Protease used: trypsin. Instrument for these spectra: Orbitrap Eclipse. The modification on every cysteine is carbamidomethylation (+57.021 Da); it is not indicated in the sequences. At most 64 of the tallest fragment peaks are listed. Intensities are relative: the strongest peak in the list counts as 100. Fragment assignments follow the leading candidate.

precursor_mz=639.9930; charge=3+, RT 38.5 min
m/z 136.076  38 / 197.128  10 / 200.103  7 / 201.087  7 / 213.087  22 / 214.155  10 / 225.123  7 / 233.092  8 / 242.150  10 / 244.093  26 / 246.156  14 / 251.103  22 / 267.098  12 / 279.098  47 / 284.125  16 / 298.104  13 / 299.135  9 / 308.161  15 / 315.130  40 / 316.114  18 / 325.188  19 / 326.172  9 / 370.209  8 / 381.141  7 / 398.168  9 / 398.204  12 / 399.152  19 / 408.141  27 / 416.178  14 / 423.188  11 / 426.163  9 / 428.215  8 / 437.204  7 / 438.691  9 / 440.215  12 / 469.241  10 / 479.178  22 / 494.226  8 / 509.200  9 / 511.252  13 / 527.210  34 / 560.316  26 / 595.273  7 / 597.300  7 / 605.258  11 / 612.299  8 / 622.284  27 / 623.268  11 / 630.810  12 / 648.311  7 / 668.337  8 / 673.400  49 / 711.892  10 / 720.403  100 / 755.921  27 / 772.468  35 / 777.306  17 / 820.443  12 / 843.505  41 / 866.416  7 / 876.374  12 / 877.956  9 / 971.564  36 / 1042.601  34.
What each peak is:
- 560.32: y5
- 673.40: y6
- 772.47: y7
- 843.51: y8
- 971.56: y9
- 1042.60: y10
- 720.40: y14²⁺
- 755.92: y15²⁺
- 820.44: y16²⁺
- 877.96: y17²⁺
- 279.10: b2
- 408.14: b3
- 479.18: b4
- 777.31: b7
- 876.37: b8
- 711.89: y14-NH3²⁺
- 251.10: a2
- 200.10: internal-AQ
- 201.09: internal-EA
- 298.10: internal-DEA-H2O
- 299.14: internal-PSN
- 316.11: internal-DEA
- 370.21: internal-VAQA
- 398.20: internal-PSNV
- 469.24: internal-PSNVA
- 597.30: internal-PSNVAQ
- 136.08: imm Y
Peptide call: YDEAPSNVAQAVIEARGK, probability 99%
PTMs: none
Elemental formula: C82H132N24O29
Theoretical neutral mass: 1916.9592 Da
Precursor error: -1.1 ppm
Bonds covered: 11 of 17
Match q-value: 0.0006
Neutral mass: 1916.957 Da